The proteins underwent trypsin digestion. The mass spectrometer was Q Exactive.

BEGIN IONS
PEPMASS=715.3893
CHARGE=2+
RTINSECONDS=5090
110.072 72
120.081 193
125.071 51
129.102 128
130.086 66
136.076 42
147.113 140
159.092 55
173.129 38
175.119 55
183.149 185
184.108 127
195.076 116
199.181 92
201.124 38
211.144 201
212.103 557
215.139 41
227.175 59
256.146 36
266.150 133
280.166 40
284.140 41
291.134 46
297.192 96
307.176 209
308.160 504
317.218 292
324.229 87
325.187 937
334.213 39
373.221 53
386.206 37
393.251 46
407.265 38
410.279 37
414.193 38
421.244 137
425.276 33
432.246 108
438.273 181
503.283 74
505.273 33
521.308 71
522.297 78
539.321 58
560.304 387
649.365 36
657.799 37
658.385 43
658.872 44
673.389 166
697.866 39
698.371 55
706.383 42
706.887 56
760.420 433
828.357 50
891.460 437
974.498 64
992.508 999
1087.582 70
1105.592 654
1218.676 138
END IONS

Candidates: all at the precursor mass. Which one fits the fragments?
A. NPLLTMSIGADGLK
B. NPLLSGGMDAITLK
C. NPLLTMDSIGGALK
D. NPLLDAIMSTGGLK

A, sequence NPLLTMSIGADGLK. Count the b and y ions that match: 15 for A, 7 for B, 10 for C and 8 for D.

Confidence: firm
Marked peaks: 147.113 -> y1 +K, 317.218 -> y3 +GL, 432.246 -> y4 +D, 503.283 -> y5 +A, 560.304 -> y6 +G, 673.389 -> y7 +I, 760.420 -> y8 +S, 891.460 -> y9 +M, 992.508 -> y10 +T, 1105.592 -> y11 +L, 1218.676 -> y12 +L, 212.103 -> b2 +NP, 325.187 -> b3 +L, 438.273 -> b4 +L, 539.321 -> b5 +T, 129.102 -> y1-H2O, 130.086 -> y1-NH3, 974.498 -> y10-H2O, 1087.582 -> y11-H2O, 649.365 -> y13-H2O^2, 195.076 -> b2-NH3, 307.176 -> b3-H2O, 308.160 -> b3-NH3, 421.244 -> b4-NH3, 521.308 -> b5-H2O, 522.297 -> b5-NH3, 184.108 -> a2, 297.192 -> a3, 410.279 -> a4, 706.383 -> prec-H2O^2, 173.129 -> int SI-CO, 183.149 -> int PL-CO, 199.181 -> int LL-CO, 201.124 -> int SI, 211.144 -> int PL, 215.139 -> int LT, 227.175 -> int LL, 324.229 -> int PLL, 425.276 -> int PLLT, 706.887 -> prec-H2O^2 isotope